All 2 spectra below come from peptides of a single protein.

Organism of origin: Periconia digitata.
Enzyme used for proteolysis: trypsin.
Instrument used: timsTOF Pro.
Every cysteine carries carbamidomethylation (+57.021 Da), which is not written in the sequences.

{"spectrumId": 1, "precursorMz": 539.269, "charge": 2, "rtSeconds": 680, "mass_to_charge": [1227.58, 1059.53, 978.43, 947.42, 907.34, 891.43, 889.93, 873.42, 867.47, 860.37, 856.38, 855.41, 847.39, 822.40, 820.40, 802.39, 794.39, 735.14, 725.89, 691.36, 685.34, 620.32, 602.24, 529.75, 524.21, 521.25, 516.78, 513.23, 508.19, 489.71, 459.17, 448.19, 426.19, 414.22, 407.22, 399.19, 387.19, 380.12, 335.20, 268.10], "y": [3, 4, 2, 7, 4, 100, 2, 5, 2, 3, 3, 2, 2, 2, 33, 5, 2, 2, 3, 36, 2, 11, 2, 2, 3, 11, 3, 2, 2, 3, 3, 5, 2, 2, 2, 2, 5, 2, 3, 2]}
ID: SVAEAVDATSK (high)
Annotated peaks: 335.20 y3, 521.25 y5, 620.32 y6, 691.36 y7, 820.40 y8, 891.43 y9, 387.19 b4, 802.39 y8-H2O, 873.42 y9-H2O

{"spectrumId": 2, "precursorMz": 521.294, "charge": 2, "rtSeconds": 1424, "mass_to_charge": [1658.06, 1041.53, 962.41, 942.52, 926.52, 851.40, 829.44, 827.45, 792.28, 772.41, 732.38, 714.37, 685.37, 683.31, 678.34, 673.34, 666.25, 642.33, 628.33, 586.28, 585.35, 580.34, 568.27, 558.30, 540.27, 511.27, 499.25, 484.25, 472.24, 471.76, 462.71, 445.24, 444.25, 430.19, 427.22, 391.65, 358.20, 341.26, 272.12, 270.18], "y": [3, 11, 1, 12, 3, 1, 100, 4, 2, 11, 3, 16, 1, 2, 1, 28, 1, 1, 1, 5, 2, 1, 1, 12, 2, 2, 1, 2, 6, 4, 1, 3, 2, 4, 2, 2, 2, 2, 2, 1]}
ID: VIGVDLSGGKP (high)
Annotated peaks: 445.24 y5, 673.34 y7, 772.41 y8, 829.44 y9, 942.52 y10, 471.76 y10++, 270.18 b3, 926.52 b10, 272.12 internal GVD

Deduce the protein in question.
FAD-binding domain-containing protein (PDIGIT_LOCUS2288, A0A9W4XEU3).

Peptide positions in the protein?
VIGVDLSGGKP (151-161), SVAEAVDATSK (362-372).

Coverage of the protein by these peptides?
The sequence coverage is 22 of 455 residues, equal to 5%.